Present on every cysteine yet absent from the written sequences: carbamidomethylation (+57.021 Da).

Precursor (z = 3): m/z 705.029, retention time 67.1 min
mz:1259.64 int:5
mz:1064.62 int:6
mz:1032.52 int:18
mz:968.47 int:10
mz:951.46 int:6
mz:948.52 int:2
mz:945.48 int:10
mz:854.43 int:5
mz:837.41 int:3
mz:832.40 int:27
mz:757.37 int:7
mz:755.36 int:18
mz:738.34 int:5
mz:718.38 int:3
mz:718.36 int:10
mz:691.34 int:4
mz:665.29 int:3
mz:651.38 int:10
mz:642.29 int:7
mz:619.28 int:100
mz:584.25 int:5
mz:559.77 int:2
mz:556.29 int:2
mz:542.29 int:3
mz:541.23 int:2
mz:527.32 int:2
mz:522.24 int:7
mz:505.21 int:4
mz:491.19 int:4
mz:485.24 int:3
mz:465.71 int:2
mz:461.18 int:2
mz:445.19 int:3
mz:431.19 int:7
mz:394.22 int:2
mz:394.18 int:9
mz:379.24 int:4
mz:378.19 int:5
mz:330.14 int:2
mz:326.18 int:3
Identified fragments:
  394.18 y3
  522.24 y4
  619.28 y5
  718.36 y6
  832.40 y7
  945.48 y8
  1032.52 y9
  1259.64 y11
  431.19 b4
  642.29 b6
  755.36 b7
  854.43 b8
  968.47 b9
  505.21 y4-NH3
  738.34 b7-NH3
  837.41 b8-NH3
  951.46 b9-NH3
  651.38 int. PNLVNL
Candidate sequences: {"TSNQPNLVNLSLNVPQSCK": "high"}
Modifications: only the fixed ones; Monoisotopic mass: 2112.0634 Da; Bond coverage: 12 of 18

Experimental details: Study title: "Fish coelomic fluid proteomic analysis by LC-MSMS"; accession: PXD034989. Protein cleavage by trypsin. Measured on timsTOF Pro.